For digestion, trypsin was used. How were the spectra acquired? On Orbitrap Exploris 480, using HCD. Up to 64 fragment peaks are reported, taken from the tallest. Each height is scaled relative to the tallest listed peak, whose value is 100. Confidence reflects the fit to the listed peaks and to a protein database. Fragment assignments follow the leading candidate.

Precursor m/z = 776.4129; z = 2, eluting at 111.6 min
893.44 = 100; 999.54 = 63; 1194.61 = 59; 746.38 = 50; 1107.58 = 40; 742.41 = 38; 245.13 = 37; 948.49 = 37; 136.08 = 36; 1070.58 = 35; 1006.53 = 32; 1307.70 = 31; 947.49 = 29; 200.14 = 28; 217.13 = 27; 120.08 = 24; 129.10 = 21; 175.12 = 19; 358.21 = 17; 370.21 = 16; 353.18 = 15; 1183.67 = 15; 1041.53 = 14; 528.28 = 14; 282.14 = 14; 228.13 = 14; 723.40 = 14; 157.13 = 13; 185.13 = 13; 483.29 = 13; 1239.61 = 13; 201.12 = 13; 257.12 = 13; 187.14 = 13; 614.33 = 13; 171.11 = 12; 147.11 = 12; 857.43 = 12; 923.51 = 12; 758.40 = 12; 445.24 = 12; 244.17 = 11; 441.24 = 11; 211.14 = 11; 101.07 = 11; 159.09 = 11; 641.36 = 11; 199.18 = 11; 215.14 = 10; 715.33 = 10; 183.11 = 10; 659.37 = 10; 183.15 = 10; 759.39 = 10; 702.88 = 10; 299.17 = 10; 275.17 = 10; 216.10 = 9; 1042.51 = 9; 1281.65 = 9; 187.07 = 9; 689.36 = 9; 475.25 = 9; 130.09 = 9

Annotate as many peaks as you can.
- y1 +R, 175.12
- y6, 689.36
- y7 +G, 746.38
- y8 +F, 893.44
- y9 +I, 1006.53
- y10 +T, 1107.58
- y11 +S, 1194.61
- y12 +L, 1307.70
- y13 2+ +P, 702.88
- b2 +FP, 245.13
- b3 +L, 358.21
- b4 +S, 445.24
- b6 +TI, 659.37
- b5-H2O, 528.28
- b6-H2O, 641.36
- a2, 217.13
- int(LS-H2O), 183.11
- int(PL-CO), 183.15
- int(TI-CO), 187.14
- int(LS), 201.12
- int(PL), 211.14
- int(TI), 215.14
- immonium F, 120.08

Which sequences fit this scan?
FPLSTIFGTEANVR, confident

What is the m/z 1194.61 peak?
m/z 1194.61 is y11: the last 11 residues (STIFGTEANVR), charge 1+.

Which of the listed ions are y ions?
y1, y6, y7, y8, y9, y10, y11, y12 and y13.

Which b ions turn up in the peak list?
b2, b3, b4 and b6.

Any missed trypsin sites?
Count: 0.